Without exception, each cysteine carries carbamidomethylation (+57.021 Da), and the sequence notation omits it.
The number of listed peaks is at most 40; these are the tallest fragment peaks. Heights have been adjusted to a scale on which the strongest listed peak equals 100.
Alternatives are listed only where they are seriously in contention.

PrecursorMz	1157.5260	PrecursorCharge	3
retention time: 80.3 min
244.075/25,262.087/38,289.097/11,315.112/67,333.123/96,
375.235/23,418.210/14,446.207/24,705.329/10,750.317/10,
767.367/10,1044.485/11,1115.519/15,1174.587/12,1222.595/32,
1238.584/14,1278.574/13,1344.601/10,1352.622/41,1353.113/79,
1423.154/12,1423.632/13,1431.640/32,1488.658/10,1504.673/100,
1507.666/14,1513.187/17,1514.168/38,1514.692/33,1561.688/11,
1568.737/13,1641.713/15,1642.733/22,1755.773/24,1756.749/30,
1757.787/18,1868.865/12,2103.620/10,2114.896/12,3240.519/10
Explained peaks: 375.235 [y3], 767.367 [y6], 1044.485 [y8], 1115.519 [y9], 1278.574 [y10], 1504.673 [y12], 1641.713 [y13], 1755.773 [y14], 1868.865 [y15], 2114.896 [y17], 1431.640 [y24(2+)], 1513.187 [y25(2+)], 262.087 [b2], 333.123 [b3], 446.207 [b4], 1352.622 [b23(2+)], 1423.154 [y24-NH3(2+)], 244.075 [b2-H2O], 315.112 [b3-H2O], 418.210 [a4], 705.329 [int(PTMFID)], 1353.113 [b23(2+) M+1]
Suggested sequence: CTALYGTPTMFIDMINHPEYANYNYDSIR 0.99
Modified residues: only the fixed ones; Elemental formula: C154H224N38O48S3; Theoretical neutral mass: 3469.5417 Da; Precursor mass error: +4.2 ppm; Bond coverage: 14 of 28; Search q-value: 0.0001

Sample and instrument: Peptides were produced with trypsin as the protease. Fragmentation technique: HCD.